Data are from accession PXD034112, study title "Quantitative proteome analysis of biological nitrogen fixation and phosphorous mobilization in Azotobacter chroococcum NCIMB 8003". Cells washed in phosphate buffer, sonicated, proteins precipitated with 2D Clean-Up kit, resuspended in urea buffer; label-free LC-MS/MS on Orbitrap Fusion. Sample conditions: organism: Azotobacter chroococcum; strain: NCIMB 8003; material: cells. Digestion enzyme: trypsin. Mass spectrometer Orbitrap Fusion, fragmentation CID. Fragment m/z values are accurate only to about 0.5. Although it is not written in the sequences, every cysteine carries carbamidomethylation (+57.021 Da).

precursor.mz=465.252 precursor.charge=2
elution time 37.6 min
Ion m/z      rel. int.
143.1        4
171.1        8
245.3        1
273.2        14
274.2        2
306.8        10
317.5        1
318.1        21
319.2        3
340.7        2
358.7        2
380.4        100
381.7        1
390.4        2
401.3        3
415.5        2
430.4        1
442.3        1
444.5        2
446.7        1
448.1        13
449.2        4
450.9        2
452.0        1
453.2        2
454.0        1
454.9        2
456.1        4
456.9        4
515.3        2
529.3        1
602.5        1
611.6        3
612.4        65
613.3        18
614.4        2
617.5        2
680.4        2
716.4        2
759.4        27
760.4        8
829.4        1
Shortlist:
* AVFPNPER (confidence 98%)
Modifications: none
Chemical formula: C42H64N12O12
Theoretical neutral mass: 928.4767 Da
Backbone bonds with an ion: 3 of 7
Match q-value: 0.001
Measured neutral mass: 928.489 Da
Stretches of unproven order: A1-V2, P4-N5, P6-R8
Fragment annotation: 401.3 is y3; 612.4 is y5; 306.8 is y5(2+); 759.4 is y6; 380.4 is y6(2+); 171.1 is b2; 318.1 is b3; 529.3 is b5; 143.1 is a2; 456.1 is precursor-H2O(2+); 613.3 is y5 13C; 760.4 is y6 13C